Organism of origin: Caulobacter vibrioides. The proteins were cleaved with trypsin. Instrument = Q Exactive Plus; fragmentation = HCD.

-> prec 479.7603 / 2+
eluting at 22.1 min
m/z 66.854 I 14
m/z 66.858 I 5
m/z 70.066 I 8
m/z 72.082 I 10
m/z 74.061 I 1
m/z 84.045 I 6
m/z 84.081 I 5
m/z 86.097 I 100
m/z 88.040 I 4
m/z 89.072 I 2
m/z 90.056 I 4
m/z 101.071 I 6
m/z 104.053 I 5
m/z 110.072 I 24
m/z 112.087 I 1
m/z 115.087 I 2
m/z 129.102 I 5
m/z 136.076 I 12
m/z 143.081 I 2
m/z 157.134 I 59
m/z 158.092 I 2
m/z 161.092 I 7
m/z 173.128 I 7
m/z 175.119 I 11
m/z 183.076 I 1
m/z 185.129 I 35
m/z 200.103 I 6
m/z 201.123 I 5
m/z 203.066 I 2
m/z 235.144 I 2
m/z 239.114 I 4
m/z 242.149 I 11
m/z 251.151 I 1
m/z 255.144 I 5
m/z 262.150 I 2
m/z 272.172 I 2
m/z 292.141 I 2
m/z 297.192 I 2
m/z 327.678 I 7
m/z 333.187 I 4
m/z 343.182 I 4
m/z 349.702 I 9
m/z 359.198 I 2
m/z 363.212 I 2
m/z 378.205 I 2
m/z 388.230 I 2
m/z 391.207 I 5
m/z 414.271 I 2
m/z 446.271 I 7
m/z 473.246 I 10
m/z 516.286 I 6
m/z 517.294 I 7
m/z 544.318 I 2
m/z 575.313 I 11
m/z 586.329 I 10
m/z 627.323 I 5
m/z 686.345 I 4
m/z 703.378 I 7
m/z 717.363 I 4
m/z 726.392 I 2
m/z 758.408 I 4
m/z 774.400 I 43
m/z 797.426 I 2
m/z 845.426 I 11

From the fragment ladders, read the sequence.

Converting the precursor at m/z 479.7603 (2+) to neutral mass gives 957.506 Da.

Stepping through the y ions from the C-terminus, beginning from water plus a proton (19.018):
y1 175.119: +156.101 = R
y2 272.172: +97.053 = P
y3 359.198: +87.026 = S
y4 473.246: +114.048 = N
y5 586.329: +113.083 = L/I
y6 717.363: +131.034 = M
y7 774.400: +57.037 = G
y8 845.426: +71.026 = A
From the end of the y ladder to the whole peptide (MH+): 113.09 = L/I

For the b series, read from the N-terminus and start from a proton (1.007):
b2 185.129: +184.122 = a gap that may be A + L/I (this step gives no order)
b3 242.149: +57.020 = G

The peptide in the match is LAGMINSPR, at 957.507 Da by calculation. The masses do not tell L from I, so that choice is not read from the ladders.

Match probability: 99%
What each peak is: 70.07 immonium P, 86.10 immonium L/I, 104.05 immonium M, 112.09 immonium R-NH3, 157.13 a2, 158.09 y1-NH3, 175.12 y1, 185.13 b2, 242.15 b3, 255.14 y2-NH3, 272.17 y2, 359.20 y3, 473.25 y4, 586.33 y5, 717.36 y6, 774.40 y7, 845.43 y8